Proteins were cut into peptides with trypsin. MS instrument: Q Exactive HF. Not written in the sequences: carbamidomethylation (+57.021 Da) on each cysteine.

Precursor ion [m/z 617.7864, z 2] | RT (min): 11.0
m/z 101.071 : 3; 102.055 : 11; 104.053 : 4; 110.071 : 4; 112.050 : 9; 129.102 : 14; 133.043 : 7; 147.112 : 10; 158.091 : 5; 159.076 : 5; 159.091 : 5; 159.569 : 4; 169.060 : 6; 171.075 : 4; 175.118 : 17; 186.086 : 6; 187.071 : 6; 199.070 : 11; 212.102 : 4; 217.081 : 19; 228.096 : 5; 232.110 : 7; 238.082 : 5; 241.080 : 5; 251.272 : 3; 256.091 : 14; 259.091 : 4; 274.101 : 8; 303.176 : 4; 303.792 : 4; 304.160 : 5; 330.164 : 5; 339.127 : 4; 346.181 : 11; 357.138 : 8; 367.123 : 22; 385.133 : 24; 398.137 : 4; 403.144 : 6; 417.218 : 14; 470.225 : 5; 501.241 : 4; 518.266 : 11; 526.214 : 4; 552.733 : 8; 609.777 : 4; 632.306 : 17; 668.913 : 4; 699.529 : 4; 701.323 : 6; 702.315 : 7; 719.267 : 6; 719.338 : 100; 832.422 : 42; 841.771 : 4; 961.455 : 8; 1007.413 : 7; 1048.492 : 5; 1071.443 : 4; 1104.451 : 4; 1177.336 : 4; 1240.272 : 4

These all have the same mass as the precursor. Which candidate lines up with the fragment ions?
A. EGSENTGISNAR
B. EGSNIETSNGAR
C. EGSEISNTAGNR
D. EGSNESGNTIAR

It's C: EGSEISNTAGNR. Looking at matched b and y ions, we get 7 for A, 7 for B, 12 for C and 5 for D.

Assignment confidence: 0.99
Identified fragments: a1 (102.055); y1-17 (158.091); a2 (159.076); b2-18 (169.060); y1 (175.118); b2 (187.071); int SE-18 (199.070); int SE (217.081); b3-18 (256.091); b3 (274.101); int SEI (330.164); y3 (346.181); b4-18 (385.133); b4 (403.144); y4 (417.218); y5-17 (501.241); y5 (518.266); y6 (632.306); y7-18 (701.323); y7-17 (702.315); y7 (719.338); y8 (832.422); y9 (961.455); y10 (1048.492)